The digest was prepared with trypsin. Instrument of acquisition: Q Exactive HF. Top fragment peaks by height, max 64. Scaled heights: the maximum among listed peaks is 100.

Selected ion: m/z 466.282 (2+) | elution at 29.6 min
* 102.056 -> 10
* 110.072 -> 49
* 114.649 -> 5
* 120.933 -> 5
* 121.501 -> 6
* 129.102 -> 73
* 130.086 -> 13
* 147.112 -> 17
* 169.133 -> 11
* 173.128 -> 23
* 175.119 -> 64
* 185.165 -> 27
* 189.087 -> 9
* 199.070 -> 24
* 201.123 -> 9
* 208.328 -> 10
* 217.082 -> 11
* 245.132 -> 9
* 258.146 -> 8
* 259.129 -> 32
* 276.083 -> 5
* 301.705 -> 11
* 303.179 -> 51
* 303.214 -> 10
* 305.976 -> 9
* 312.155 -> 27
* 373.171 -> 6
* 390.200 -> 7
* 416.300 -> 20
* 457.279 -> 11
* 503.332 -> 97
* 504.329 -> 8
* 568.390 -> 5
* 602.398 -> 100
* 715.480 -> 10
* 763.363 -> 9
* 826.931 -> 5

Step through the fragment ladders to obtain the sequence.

The neutral mass of the precursor (m/z 466.282, 2+) is 930.549 Da.

From a start of water plus a proton (19.018), the y ions read from the C-terminal end:
y1 175.119: +156.101 = R
y2 303.214: +128.095 = K
y3 416.300: +113.086 = L/I
y4 503.332: +87.032 = S
y5 602.398: +99.066 = V
y6 715.480: +113.082 = L/I
Whole peptide (MH+) minus the last y ion: 216.08 = a gap (could be D + T, or E + S, in either order)

These steps get as far as (216.08 Da)LVSLKR, leaving the gaps open. I and L are not distinguished.

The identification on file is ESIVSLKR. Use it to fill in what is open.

216.08 Da is ES, whose residues add up to 216.075.
Whole peptide: calculated 930.550 Da, measured 930.549.

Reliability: very high
Annotated peaks: 102.056 -> a1 | 173.128 -> internal SI-CO | 175.119 -> y1 | 189.087 -> a2 | 199.070 -> b2-H2O | 201.123 -> internal SI | 217.082 -> b2 | 301.705 -> y5++ | 303.214 -> y2 | 312.155 -> b3-H2O | 416.300 -> y3 | 457.279 -> precursor-H2O++ | 503.332 -> y4 | 602.398 -> y5 | 715.480 -> y6